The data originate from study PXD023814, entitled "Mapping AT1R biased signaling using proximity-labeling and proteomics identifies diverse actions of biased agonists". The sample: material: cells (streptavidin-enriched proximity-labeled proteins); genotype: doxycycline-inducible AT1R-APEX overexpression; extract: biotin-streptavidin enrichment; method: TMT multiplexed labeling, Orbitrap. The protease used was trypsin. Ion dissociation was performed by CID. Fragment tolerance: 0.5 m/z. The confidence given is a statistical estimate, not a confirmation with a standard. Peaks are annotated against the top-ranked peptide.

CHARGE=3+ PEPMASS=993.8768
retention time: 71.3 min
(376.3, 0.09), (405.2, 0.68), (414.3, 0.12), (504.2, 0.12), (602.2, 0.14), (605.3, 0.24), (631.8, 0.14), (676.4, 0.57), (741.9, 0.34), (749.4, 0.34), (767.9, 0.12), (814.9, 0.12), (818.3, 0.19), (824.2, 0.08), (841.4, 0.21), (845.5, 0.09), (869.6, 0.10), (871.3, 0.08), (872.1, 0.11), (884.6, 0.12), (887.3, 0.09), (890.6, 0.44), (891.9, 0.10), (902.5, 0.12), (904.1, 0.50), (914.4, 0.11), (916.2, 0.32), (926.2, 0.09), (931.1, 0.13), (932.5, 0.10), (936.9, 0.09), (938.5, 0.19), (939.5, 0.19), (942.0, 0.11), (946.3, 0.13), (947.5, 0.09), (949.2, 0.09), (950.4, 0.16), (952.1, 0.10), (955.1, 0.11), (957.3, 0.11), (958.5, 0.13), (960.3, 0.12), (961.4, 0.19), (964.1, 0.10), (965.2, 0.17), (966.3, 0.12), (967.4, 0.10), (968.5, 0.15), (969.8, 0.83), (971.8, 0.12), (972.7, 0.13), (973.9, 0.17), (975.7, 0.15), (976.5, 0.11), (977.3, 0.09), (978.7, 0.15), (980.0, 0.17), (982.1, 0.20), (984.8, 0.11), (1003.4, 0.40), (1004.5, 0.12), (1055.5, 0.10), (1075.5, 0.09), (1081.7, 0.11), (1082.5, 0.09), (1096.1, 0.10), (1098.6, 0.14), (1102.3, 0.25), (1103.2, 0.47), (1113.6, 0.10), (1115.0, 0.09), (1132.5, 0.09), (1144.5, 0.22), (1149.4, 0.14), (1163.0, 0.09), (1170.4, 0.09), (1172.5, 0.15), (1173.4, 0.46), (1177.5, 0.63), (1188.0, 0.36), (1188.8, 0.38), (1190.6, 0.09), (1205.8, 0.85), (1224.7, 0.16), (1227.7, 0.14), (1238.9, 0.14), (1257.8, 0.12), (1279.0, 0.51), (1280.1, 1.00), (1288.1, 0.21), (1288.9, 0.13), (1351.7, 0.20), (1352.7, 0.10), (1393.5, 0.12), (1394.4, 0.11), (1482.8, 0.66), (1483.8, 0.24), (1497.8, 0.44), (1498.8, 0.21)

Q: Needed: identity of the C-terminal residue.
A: R, arginine.

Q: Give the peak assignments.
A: y3 (405.2) | b13 (1482.8) | b16++ (904.1) | y11 (1173.4) | y14 (1497.8) | y9 (1003.4) | b22++ (1188.0) | b13++ (741.9) | y14++ (749.4) | y5 (605.3) | b13 iso1 (1483.8) | b24++ (1288.1) | b7 (841.4) | y14 iso1 (1498.8) | b12 (1351.7) | y7 (818.3) | b23++ (1238.9) | y8 (946.3) | y4 (504.2) | y9 iso1 (1004.5) | y15++ (814.9) | b2 (414.3) | b20++ (1081.7) | b12 iso1 (1352.7)

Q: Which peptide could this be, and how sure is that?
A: [+229.1629]-LAPSSGVQPTLAMPNIAVGQNVTVTER (confidence 99%)

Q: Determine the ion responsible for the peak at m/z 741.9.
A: It is b13++ at m/z 741.9: the first 13 residues (LAPSSGVQPTLAM), charge 2+.

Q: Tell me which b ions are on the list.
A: b2, b7, b12, b13, b16, b20, b22, b23 and b24.

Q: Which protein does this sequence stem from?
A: Desmoglein-2 (DSG2, Q14126), residues 1023 to 1049.